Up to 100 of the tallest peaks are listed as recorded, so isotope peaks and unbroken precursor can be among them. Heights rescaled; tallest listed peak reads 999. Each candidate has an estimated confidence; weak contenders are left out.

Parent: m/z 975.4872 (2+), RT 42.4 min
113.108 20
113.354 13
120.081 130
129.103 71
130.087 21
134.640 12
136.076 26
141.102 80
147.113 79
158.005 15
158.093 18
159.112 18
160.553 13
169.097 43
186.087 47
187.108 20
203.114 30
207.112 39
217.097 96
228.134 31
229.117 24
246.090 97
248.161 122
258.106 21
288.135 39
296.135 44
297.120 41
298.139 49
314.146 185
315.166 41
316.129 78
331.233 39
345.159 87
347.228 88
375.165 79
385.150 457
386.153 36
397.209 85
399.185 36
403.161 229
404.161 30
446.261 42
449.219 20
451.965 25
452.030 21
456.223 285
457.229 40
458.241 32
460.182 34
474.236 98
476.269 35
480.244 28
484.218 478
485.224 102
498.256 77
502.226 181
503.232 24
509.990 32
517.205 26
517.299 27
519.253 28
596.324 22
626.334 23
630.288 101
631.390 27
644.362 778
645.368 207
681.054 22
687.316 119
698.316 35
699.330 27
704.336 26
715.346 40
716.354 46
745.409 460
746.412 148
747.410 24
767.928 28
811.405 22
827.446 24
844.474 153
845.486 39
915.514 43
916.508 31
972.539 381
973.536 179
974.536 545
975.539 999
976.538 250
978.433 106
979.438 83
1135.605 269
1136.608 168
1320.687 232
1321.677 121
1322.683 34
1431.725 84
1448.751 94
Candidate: [-17.0265]-QGFSVQGQYGAVTPAEVTK, near certain
Molecular formula: C87H132N22O29
Calculated monoisotopic mass: 1948.9531 Da
Intensity explained: 66%
Protein match: Poly(rC)-binding protein 4 (PCBP4, P57723)
Residues: 197-215
Precursor neutral mass: 1948.960 Da
Residues whose order the peaks leave open: Q1-F3, P14-A15
Annotation:
147.11 → y1
248.16 → y2
347.23 → y3
476.27 → y4
644.36 → y6
745.41 → y7
844.47 → y8
915.51 → y9
972.54 → y10
1135.61 → y11
1320.69 → y13
1448.75 → y14
316.13 → b3
403.16 → b4
502.23 → b5
630.29 → b6
687.32 → b7
978.43 → b9
129.10 → y1-H2O
130.09 → y1-NH3
827.45 → y8-NH3
1431.73 → y14-NH3
716.35 → y14-NH3^2
385.15 → b4-H2O
484.22 → b5-H2O
288.14 → a3
375.17 → a4
474.24 → a5
141.10 → internal PA-CO
158.09 → internal QG-CO
159.11 → internal SV-CO
169.10 → internal PA
186.09 → internal QG
187.11 → internal SV
228.13 → internal VQ
229.12 → internal EV
298.14 → internal PAE
314.15 → internal QGQ
315.17 → internal SVQ
397.21 → internal PAEV
399.19 → internal TPAE
498.26 → internal PAEVT
120.08 → imm(F)
136.08 → imm(Y)
386.15 → b4-H2O M+1
404.16 → b4 M+1
485.22 → b5-H2O M+1
503.23 → b5 M+1
645.37 → y6 M+1
746.41 → y7 M+1
747.41 → y7 M+2
973.54 → y10 M+1
979.44 → b9 M+1
1136.61 → y11 M+1

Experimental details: Organism: Homo sapiens. Fragmentation was done with HCD.